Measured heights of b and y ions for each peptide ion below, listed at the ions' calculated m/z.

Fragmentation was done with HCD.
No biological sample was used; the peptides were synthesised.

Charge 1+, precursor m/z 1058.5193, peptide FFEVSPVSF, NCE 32
166.086 (7) (y(1))
253.118 (51) (y(2))
295.144 (100) (b(2))
352.187 (9) (y(3))
424.187 (93) (b(3))
449.239 (94) (y(4))
523.255 (11) (b(4))
536.271 (29) (y(5))
610.287 (11) (b(5))
707.340 (9) (b(6))
806.408 (4) (b(7))

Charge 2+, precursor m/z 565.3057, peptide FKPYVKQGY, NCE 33
182.081 (8) (y(1))
239.103 (3) (y(2))
276.171 (33) (b(2))
367.161 (6) (y(3))
427.724 (42) (y(7)++)
491.771 (9) (y(8)++)
495.256 (36) (y(4))
594.325 (22) (y(5))
757.388 (14) (y(6))
854.441 (100) (y(7))

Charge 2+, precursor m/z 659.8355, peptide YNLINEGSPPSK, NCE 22
147.113 (4) (y(1))
234.145 (2) (y(2))
278.114 (77) (b(2))
331.198 (6) (y(3))
391.198 (68) (b(3))
408.198 (1) (y(8)++)
428.250 (76) (y(4))
504.282 (22) (b(4))
515.282 (7) (y(5))
521.282 (12) (y(10)++)
572.304 (26) (y(6))
578.304 (6) (y(11)++)
618.325 (5) (b(5))
701.346 (16) (y(7))
747.367 (6) (b(6))
804.389 (2) (b(7))
815.389 (100) (y(8))
891.421 (16) (b(8))
928.473 (59) (y(9))
988.473 (1) (b(9))
1041.557 (46) (y(10))
1155.600 (5) (y(11))
1172.558 (2) (b(11))